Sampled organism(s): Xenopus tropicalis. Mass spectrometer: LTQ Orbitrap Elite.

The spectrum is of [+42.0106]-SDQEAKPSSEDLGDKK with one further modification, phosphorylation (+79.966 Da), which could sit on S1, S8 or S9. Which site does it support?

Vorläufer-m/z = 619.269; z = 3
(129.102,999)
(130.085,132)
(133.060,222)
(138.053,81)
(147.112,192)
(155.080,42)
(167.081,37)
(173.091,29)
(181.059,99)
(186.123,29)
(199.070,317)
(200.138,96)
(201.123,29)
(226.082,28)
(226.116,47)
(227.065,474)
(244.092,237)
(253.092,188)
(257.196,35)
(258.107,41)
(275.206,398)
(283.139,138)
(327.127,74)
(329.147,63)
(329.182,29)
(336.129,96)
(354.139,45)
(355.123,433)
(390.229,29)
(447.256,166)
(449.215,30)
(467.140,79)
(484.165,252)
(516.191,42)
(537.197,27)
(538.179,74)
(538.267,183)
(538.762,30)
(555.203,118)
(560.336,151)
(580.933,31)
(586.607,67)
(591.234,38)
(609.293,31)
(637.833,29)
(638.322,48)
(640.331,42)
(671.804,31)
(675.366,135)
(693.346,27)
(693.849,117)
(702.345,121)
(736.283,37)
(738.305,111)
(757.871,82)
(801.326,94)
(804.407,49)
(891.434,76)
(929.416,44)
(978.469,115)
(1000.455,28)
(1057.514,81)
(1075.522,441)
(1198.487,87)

[+42.0106]-S[+79.9663]DQEAKPSSEDLGDKK, modified at S1. Ion(s) y10++ at 538.267, y13++ at 702.345 and y10 at 1075.522: match for S1, no match for S8. y10++ at 538.267, y13++ at 702.345 and y10 at 1075.522 can be explained by S1 but not by S9.

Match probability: 99%
Annotated peaks:
y1-H2O: 129.102
b2-H3PO4: 227.065
y10: 1075.522
b3-H3PO4: 355.123
y2: 275.206
b4-H3PO4: 484.165
int(DQ): 244.092
y1: 147.112
y10++: 538.267
y4: 447.256
y5: 560.336
y6: 675.366
y1-NH3: 130.085
y13++: 702.345
b5-H3PO4: 555.203
y13-NH3++: 693.849
y9: 978.469
int(AK): 200.138
b11-H3PO4: 1198.487
y14-NH3++: 757.871
y10-H2O: 1057.514
y8: 891.434
parent-H3PO4+++: 586.607
int(QEA): 329.147
y7: 804.407
int(PSSED): 516.191
int(QE): 258.107
y2-H2O: 257.196
y10++ M+1: 538.762
y12++: 637.833
y6-H2O++: 329.182
y3: 390.229
y13-H2O++: 693.346